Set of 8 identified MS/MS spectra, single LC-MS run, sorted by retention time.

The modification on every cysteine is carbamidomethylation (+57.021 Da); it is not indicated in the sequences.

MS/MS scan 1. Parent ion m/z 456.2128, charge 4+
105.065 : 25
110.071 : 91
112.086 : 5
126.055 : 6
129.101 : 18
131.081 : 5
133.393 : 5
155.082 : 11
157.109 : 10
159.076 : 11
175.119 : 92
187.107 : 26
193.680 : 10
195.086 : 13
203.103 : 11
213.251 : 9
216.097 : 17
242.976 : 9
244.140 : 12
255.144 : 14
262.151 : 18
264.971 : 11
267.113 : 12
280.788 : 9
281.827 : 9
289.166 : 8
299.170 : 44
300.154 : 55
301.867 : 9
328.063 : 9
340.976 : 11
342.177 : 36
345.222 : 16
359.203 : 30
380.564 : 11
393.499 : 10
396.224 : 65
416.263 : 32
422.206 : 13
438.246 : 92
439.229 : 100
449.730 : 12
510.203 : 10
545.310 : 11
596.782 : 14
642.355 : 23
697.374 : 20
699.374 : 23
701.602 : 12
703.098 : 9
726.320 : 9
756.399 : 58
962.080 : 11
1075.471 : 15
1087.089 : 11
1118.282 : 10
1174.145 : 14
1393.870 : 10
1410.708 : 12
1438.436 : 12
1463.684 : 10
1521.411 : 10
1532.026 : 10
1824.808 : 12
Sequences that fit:
1. SQASTHEMGHGGPEAAVR (very likely, 90%)
Error: -0.2 ppm
Precursor neutral mass: 1820.822 Da
Matched peaks: {"H immonium": 110.071, "R-NH3 immonium": 112.086, "y1-H2O": 157.109, "y1": 175.119, "b2": 216.097, "y3": 345.222, "y4": 416.263, "y5": 545.310, "y12-H2O++": 596.782, "y6": 642.355, "y7": 699.374, "y8": 756.399}

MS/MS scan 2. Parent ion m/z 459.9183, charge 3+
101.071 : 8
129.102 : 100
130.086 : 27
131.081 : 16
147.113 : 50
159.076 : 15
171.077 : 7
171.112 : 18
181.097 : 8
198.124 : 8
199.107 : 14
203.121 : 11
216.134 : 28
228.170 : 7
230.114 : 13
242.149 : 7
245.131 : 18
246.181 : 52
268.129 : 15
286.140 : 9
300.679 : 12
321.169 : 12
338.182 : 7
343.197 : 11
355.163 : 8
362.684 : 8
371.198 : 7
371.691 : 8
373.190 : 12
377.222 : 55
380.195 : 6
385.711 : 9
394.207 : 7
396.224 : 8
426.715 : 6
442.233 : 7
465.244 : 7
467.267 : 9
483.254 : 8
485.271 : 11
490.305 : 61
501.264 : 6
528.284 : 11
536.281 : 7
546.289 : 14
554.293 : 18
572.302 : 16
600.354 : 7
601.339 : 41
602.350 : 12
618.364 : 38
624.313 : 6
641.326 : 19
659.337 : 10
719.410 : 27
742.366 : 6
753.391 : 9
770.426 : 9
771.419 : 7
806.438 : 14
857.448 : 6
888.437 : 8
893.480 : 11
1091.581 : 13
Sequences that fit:
1. ASKPTSSTQIMVK (near certain, 99%)
Error: -0.2 ppm
Precursor neutral mass: 1376.733 Da
Matched peaks: {"Q immonium": 101.071, "y1-H2O": 129.102, "y1-NH3": 130.086, "a2": 131.081, "y1": 147.113, "b2": 159.076, "internal PT-CO": 171.112, "internal PT-H2O": 181.097, "internal SK-H2O": 198.124, "internal PT": 199.107, "internal SK": 216.134, "y2-H2O": 228.170, "internal TQ": 230.114, "internal QI": 242.149, "internal IM": 245.131, "y2": 246.181, "internal PTS-H2O": 268.129, "internal PTS": 286.140, "b7-H2O++": 321.169, "internal TQI": 343.197, "b8-H2O++": 371.691, "internal QIM": 373.190, "y3": 377.222, "b5": 485.271, "y4": 490.305, "b10++": 501.264, "y10++": 546.289, "b6-H2O": 554.293, "b6": 572.302, "y5-NH3": 601.339, "y5": 618.364, "b7-H2O": 641.326, "b7": 659.337, "y6": 719.410, "b8-H2O": 742.366, "y7": 806.438, "b9": 888.437, "y8": 893.480, "y10": 1091.581}

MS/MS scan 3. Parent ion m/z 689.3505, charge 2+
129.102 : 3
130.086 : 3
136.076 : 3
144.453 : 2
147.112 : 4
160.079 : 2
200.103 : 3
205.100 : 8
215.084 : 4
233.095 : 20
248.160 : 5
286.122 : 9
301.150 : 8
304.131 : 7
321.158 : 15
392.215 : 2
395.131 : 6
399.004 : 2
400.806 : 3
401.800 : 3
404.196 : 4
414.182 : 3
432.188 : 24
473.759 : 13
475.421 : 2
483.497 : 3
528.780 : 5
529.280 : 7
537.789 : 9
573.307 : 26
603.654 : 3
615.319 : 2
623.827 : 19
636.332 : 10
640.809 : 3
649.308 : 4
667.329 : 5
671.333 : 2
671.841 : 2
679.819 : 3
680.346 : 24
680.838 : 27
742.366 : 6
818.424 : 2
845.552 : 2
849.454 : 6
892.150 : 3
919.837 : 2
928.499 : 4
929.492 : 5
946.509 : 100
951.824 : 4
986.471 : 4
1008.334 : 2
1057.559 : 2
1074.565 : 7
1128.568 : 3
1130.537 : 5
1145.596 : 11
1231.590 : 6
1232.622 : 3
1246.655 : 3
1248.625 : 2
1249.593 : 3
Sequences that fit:
1. MTAQPGRPFGSTK (near certain, 99%)
Error: -0.5 ppm
Precursor neutral mass: 1376.686 Da
Matched peaks: {"y1-H2O": 129.102, "y1-NH3": 130.086, "y1": 147.112, "internal AQ": 200.103, "a2": 205.100, "b2-H2O": 215.084, "b2": 233.095, "y2": 248.160, "b3-H2O": 286.122, "internal TAQ": 301.150, "b3": 304.131, "y4": 392.215, "a4": 404.196, "b4-H2O": 414.182, "b4": 432.188, "y9++": 473.759, "y10-H2O++": 528.780, "y10-NH3++": 529.280, "y10++": 537.789, "y11++": 573.307, "y12-NH3++": 615.319, "y12++": 623.827, "y6": 636.332, "prec-H2O++": 680.346, "prec-NH3++": 680.838, "b7": 742.366, "y8": 849.454, "y9-H2O": 928.499, "y9-NH3": 929.492, "y9": 946.509, "b9": 986.471, "y10": 1074.565, "y11-NH3": 1128.568, "b11": 1130.537, "y11": 1145.596, "b12": 1231.590, "y12": 1246.655}

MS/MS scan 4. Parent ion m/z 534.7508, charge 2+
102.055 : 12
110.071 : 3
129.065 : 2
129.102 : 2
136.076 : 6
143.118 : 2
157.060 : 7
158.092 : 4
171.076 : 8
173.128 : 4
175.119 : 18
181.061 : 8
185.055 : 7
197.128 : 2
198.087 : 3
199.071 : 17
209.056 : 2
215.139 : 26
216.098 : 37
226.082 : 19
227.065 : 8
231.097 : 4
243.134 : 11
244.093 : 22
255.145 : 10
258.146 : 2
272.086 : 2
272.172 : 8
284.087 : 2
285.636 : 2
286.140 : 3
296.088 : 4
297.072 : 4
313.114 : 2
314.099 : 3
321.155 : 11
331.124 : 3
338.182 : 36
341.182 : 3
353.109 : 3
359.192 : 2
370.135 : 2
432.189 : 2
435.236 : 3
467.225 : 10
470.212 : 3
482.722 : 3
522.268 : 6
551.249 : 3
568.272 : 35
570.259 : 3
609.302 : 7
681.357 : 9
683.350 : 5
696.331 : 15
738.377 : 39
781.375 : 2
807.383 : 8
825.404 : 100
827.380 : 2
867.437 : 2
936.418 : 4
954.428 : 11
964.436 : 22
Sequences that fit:
1. NESGLTEYR (near certain, 99%)
Error: -1.2 ppm
Precursor neutral mass: 1067.487 Da
Matched peaks: {"E immonium": 102.055, "Y immonium": 136.076, "y1-NH3": 158.092, "y1": 175.119, "internal LT-H2O": 197.128, "internal LT": 215.139, "a2": 216.098, "b2-H2O": 226.082, "b2-NH3": 227.065, "internal TE": 231.097, "b2": 244.093, "internal SGL": 258.146, "b3-H2O": 313.114, "b3-NH3": 314.099, "y2-NH3": 321.155, "b3": 331.124, "y2": 338.182, "y5++": 341.182, "internal SGLT": 359.192, "b4-H2O": 370.135, "y3": 467.225, "y4-NH3": 551.249, "y4": 568.272, "y5": 681.357, "y6": 738.377, "y7": 825.404}

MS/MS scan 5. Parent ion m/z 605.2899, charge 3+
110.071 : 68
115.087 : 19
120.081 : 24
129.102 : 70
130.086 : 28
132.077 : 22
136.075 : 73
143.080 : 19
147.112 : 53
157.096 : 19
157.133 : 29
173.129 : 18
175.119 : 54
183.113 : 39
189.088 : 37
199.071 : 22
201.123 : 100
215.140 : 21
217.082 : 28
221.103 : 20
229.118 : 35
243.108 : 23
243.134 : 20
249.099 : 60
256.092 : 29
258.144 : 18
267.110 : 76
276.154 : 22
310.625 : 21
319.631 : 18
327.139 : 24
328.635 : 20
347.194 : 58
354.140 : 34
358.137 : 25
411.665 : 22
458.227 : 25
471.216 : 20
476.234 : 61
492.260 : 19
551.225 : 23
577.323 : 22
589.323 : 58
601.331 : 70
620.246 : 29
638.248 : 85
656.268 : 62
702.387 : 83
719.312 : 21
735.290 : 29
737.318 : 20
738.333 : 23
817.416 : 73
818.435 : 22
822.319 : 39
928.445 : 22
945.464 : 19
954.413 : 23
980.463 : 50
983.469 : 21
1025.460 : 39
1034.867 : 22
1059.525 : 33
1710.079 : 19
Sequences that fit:
1. EHSTNSVNQDLLEAEK (near certain, 99%)
Error: -0.6 ppm
Precursor neutral mass: 1812.848 Da
Matched peaks: {"H immonium": 110.071, "y1-H2O": 129.102, "y1-NH3": 130.086, "y1": 147.112, "b2-H2O": 249.099, "y2-H2O": 258.144, "b2": 267.110, "y2": 276.154, "b6-H2O++": 319.631, "b6++": 328.635, "y3": 347.194, "b3": 354.140, "internal NQD": 358.137, "y4-H2O": 458.227, "internal NQDL": 471.216, "y4": 476.234, "b5-H2O": 551.225, "y5": 589.323, "b6-H2O": 638.248, "b6": 656.268, "b7-H2O": 737.318, "y7": 817.416, "y8-NH3": 928.445, "y9": 1059.525}

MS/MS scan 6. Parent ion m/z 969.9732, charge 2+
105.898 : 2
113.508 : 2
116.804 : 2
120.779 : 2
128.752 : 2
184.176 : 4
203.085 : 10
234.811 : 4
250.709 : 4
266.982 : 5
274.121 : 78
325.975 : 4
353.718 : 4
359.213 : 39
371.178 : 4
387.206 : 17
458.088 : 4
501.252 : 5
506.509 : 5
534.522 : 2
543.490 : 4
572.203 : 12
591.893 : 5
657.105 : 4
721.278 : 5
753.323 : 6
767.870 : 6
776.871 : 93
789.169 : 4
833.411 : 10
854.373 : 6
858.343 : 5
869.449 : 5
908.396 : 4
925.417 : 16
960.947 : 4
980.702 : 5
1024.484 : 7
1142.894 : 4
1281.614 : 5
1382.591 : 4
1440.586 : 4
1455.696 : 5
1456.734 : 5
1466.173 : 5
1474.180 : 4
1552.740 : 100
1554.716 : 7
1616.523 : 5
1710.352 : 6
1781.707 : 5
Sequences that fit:
1. MAAIPSSGSLVATHDYYR (near certain, 99%)
Error: +0.7 ppm
Precursor neutral mass: 1937.932 Da
Matched peaks: {"b2": 203.085, "b3": 274.121, "a4": 359.213, "b4": 387.206, "y5": 753.323, "y14-H2O++": 767.870, "y14++": 776.871, "y15++": 833.411, "y6": 854.373, "y7-NH3": 908.396, "y7": 925.417, "y8": 1024.484, "y11": 1281.614, "y13": 1455.696, "y14": 1552.740}

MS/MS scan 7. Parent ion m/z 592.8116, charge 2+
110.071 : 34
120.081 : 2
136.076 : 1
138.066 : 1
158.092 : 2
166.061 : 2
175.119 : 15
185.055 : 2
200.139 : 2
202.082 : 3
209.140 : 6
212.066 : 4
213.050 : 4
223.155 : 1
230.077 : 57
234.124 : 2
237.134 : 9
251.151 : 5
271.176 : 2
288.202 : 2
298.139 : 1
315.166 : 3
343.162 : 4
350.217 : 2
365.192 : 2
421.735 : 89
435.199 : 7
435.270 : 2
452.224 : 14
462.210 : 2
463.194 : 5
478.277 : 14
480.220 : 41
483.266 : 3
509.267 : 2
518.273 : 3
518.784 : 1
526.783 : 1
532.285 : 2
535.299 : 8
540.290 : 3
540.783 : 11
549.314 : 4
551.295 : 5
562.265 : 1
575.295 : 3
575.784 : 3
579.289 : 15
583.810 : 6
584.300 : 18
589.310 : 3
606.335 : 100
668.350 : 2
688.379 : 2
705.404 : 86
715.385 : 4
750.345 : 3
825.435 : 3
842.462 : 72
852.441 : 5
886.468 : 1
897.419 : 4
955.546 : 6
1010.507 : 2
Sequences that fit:
1. DNIHVGNFLR (near certain, 99%)
Error: -1.0 ppm
Precursor neutral mass: 1183.609 Da
Matched peaks: {"H immonium": 110.071, "F immonium": 120.081, "y1-NH3": 158.092, "y1": 175.119, "a2": 202.082, "internal HV-CO": 209.140, "b2-H2O": 212.066, "b2-NH3": 213.050, "internal IH-CO": 223.155, "b2": 230.077, "internal HV": 237.134, "internal IH": 251.151, "y2-NH3": 271.176, "y2": 288.202, "a3": 315.166, "b3": 343.162, "internal IHV": 350.217, "internal NIH": 365.192, "y7++": 421.735, "y3": 435.270, "a4": 452.224, "b4-H2O": 462.210, "b4-NH3": 463.194, "y8++": 478.277, "b4": 480.220, "y9-NH3++": 526.783, "y4-NH3": 532.285, "y9++": 535.299, "y4": 549.314, "a5": 551.295, "b5-NH3": 562.265, "b5": 579.289, "prec-H2O++": 583.810, "prec-NH3++": 584.300, "y5-NH3": 589.310, "y5": 606.335, "y6-NH3": 688.379, "y6": 705.404, "b7": 750.345, "y7-NH3": 825.435, "y7": 842.462, "b8": 897.419, "y8": 955.546, "b9": 1010.507}

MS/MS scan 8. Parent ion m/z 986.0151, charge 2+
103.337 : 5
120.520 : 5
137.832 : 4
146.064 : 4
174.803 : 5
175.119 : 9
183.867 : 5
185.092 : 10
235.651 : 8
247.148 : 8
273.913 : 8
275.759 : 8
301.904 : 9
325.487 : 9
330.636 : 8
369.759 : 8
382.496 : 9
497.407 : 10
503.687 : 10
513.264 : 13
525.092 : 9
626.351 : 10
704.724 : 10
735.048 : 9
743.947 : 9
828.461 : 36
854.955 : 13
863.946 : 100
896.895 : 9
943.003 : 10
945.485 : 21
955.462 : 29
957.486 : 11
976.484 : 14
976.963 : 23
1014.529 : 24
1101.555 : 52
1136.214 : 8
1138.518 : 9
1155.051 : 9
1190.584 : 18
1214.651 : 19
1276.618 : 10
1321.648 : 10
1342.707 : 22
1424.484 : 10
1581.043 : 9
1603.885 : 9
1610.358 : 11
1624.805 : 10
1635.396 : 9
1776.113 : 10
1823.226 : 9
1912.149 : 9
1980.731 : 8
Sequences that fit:
1. MLPSSIQISGEPLSGAEVR (very likely, 90%)
Error: +0.7 ppm
Precursor neutral mass: 1970.016 Da
Matched peaks: {"y1": 175.119, "internal PSSIQ": 513.264, "internal PSSIQI": 626.351, "y8": 828.461, "y17-H2O++": 854.955, "y17++": 863.946, "y9": 957.486, "b10": 1014.529, "y11": 1101.555, "y12": 1214.651, "y13": 1342.707}

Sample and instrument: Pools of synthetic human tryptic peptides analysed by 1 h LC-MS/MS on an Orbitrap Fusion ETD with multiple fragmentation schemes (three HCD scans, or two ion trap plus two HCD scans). Sample details: run type: standard. Note that fragmentation was by HCD. These are synthetic peptides, not a digest.